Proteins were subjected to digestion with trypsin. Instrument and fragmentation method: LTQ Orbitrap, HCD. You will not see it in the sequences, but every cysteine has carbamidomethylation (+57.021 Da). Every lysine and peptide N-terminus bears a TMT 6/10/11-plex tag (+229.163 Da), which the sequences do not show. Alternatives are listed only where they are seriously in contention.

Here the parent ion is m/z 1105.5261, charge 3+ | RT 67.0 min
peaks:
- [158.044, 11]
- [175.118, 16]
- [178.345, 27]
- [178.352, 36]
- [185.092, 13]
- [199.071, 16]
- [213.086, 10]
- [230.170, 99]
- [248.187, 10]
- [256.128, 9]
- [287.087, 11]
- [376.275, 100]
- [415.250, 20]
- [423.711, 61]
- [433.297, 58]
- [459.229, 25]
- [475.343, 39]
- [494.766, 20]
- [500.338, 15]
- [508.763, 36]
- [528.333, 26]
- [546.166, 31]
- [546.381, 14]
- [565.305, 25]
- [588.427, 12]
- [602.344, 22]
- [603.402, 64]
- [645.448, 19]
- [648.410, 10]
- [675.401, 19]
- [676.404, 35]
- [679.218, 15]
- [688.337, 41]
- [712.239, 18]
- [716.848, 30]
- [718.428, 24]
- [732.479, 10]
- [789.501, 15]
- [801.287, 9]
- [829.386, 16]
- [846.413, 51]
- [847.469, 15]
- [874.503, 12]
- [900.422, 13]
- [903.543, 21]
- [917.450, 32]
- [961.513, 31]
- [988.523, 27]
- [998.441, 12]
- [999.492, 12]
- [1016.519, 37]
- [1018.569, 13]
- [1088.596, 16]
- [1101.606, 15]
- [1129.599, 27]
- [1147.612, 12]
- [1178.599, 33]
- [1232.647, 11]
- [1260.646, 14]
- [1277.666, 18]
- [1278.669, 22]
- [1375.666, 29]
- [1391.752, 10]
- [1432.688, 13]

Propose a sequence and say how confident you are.
RTDEDAVLMDGMTESDTASVNEN(+0.98)GLGK
Confidence: near certain, 99%

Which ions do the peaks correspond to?
376.275 y1, 230.170 intact tag, 603.402 y4, 423.711 b5^2, 433.297 y2, 846.413 b5, 688.337 b10^2, 1016.519 b7, 508.763 b7^2, 917.450 b6, 961.513 y7, 716.848 b11^2, 1375.666 b10, 988.523 a7, 1129.599 b8, 565.305 b8^2, 459.229 b6^2, 718.428 y5, 602.344 b3, 829.386 b5-NH3, 1101.606 a8, 847.469 y6, 1260.646 b9, 546.381 y3, 1432.688 b11, 900.422 b6-NH3, 999.492 b7-NH3, 998.441 b16^2, 1147.612 y9, 1232.647 a9

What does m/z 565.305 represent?
mz=565.305; ion=b8^2; description=the first 8 residues (RTDEDAVL), charge 2+

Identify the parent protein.
Isoform 2 of RNA-binding protein FXR1 (FXR1, P51114-2, Homo sapiens), residues 510 to 536.

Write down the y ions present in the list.
y1, y2, y3, y4, y5, y6, y7 and y9.